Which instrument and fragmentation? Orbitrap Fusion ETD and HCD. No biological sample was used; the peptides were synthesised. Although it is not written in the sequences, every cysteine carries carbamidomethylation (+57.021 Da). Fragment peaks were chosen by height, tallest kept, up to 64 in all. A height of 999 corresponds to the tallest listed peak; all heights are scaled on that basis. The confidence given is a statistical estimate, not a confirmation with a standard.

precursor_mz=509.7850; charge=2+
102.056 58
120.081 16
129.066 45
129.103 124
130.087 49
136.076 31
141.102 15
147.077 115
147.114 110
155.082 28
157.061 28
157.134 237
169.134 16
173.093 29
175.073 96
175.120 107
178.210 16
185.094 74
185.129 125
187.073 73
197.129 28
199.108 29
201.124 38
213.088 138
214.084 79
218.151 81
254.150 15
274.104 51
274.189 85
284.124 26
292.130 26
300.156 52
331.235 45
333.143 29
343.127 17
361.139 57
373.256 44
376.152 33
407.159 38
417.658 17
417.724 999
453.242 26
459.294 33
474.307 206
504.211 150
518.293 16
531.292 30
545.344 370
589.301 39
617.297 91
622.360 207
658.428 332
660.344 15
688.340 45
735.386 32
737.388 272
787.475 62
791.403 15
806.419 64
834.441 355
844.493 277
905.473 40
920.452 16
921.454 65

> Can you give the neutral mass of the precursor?
Taking the proton mass 1.00728 off the m/z and then multiplying by 2 gives 1017.555 Da.

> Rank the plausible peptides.
SSGELATVVR
Reliability: almost certain

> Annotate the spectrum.
175.120 (y1); 274.189 (y2); 373.256 (y3); 474.307 (y4); 545.344 (y5); 658.428 (y6); 787.475 (y7); 844.493 (y8); 175.073 (b2); 361.139 (b4); 157.061 (b2-H2O); 214.084 (b3-H2O); 343.127 (b4-H2O); 147.077 (a2); 333.143 (a4); 274.104 (int(SGE)); 300.156 (int(GEL)); 102.056 (immonium E)

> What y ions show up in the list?
y1, y2, y3, y4, y5, y6, y7 and y8.

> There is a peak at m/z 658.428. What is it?
At m/z 658.428: y6, corresponding to the last 6 residues (LATVVR), charge 1+.

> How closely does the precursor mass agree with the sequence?
Calculation gives m/z 509.7800, hence an error of +9.8 ppm.